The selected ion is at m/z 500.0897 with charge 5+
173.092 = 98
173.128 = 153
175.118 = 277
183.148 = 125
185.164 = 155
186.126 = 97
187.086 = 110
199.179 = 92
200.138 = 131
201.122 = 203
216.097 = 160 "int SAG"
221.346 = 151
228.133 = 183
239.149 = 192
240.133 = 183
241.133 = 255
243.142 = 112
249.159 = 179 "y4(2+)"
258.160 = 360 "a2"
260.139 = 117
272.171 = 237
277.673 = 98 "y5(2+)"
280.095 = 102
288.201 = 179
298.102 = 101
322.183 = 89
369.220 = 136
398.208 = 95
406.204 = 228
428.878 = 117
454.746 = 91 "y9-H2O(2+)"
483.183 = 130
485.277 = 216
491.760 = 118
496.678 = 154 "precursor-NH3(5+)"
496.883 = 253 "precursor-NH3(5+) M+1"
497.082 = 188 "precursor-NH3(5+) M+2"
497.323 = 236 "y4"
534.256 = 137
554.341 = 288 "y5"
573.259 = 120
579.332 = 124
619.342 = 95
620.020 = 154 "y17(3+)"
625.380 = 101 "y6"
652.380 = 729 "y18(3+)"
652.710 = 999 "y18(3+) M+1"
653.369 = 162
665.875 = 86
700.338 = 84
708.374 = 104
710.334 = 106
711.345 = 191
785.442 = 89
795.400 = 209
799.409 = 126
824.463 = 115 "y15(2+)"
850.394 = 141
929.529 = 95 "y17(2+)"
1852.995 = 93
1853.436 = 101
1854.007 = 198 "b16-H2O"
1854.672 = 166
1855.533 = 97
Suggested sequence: WVQKPPLNIQRPLVDSAGPRPK
Chance of being right: 90%
Modified residues: none
Elemental formula: C114H186N34O29
Monoisotopic mass: 2495.4125 Da
Error: -0.2 ppm
Matched intensity: 40%
Taxon: Homo sapiens

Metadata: Derived from Homo sapiens. The study asks which proteins interact with the previously uncharacterised protein CYYR1. HEK293 cells were transfected with GFP-CYYR1 or GFP alone, and lysates were purified on GFP-Trap resin and compared by label-free quantitative proteomics, with five biological replicates per condition. Sample conditions: strain: HEK293; material: cell lysate; extract: GFP-Trap affinity pull-down. The protease used was trypsin. The instrument in this experiment was Q Exactive HF-X; ions were fragmented by HCD.